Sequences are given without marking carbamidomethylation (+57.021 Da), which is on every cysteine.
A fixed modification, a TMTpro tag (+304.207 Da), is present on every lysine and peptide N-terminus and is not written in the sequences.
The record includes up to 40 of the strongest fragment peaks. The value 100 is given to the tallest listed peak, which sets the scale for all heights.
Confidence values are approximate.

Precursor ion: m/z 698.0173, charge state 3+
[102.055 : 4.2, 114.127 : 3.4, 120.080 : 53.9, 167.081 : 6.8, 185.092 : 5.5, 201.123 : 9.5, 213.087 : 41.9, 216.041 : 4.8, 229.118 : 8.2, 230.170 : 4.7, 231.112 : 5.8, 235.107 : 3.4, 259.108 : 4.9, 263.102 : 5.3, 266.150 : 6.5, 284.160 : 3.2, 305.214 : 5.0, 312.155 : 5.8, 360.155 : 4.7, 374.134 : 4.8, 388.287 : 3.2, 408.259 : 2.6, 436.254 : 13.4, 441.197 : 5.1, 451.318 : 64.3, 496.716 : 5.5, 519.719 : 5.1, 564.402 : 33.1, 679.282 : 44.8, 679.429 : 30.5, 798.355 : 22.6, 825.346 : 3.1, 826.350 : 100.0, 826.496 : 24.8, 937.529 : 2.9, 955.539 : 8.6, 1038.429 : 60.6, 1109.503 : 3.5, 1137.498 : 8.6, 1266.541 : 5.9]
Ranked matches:
1) MY[+79.9663]FPDVEFDIK: 0.99
Modifications: phosphorylation on Y2; Formula: C83[13C]14H145N14[15N]4O28PS; Calculated mass: 2091.0285 Da; Share of listed intensity explained: 91%; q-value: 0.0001; Source protein: Neuroblast differentiation-associated protein AHNAK (AHNAK, Q09666); Location: 5088-5098; Order taken from the database: P4-D5
Fragment matches:
ion	m/z
b3	826.350
y1	451.318
b5	1038.429
imm(F)	120.080
b2	679.282
int PD	213.087
y2	564.402
y3	679.429
y4	826.496
a3	798.355
b1	436.254
int VE-CO	201.123
y5	955.539
b6	1137.498
int VE	229.118
b7	1266.541
int PDV	312.155
int PD-CO	185.092
int FD	263.102
int PDVE	441.197
tag ion	305.214
imm(Y(ph))	216.041
int FPD	360.155
imm(E)	102.055
a6	1109.503
int FD-CO	235.107
y5-H2O	937.529
a1	408.259

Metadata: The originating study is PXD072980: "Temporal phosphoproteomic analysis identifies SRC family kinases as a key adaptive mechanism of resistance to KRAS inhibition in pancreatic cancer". Organism: Homo sapiens. Conditions of this sample: strain: Panc 04.03; material: pancreatic cancer cells. The sample was digested using trypsin. Instrument: Orbitrap Exploris 480; fragmentation: HCD.